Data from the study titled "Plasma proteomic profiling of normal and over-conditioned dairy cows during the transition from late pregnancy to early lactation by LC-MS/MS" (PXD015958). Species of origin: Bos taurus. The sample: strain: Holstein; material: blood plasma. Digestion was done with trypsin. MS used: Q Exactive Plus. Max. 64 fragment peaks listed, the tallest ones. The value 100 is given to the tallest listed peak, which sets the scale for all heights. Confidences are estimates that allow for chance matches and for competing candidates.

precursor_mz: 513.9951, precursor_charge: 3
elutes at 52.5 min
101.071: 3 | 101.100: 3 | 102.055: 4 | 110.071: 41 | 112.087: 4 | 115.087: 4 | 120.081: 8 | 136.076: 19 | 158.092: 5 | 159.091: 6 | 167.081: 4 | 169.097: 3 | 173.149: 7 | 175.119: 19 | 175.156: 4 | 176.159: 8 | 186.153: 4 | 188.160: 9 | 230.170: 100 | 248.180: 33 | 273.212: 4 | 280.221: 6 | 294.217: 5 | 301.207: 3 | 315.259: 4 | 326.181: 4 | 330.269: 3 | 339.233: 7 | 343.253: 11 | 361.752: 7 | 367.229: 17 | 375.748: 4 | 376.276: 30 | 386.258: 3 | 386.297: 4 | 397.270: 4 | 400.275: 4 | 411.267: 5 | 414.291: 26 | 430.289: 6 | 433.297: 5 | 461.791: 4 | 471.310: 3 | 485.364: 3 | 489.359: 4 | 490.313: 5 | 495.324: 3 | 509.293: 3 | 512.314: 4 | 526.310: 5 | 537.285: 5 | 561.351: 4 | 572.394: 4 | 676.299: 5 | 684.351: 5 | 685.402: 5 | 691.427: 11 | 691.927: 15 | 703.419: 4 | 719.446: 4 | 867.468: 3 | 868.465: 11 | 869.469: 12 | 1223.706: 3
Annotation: 376.276 [y1 +K(tmt)], 489.359 [y2 +L], 719.446 [y4 +TE], 294.217 [b1^2+ +(tmt)-K(tmt)], 375.748 [b2^2+ +Y], 411.267 [b3^2+ +A], 461.791 [b4^2+ +T], 526.310 [b5^2+ +E], 102.055 [E immonium], 136.076 [Y immonium], 230.170 [intact tag]
Candidate: (tmt)-K(tmt)YATELK(tmt)
Est. probability: 90%
Monoisotopic mass: 1538.9641 Da
Mass error: -0.4 ppm
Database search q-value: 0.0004
Species: Bos taurus
Measured neutral mass: 1538.963 Da
Order taken from the database: none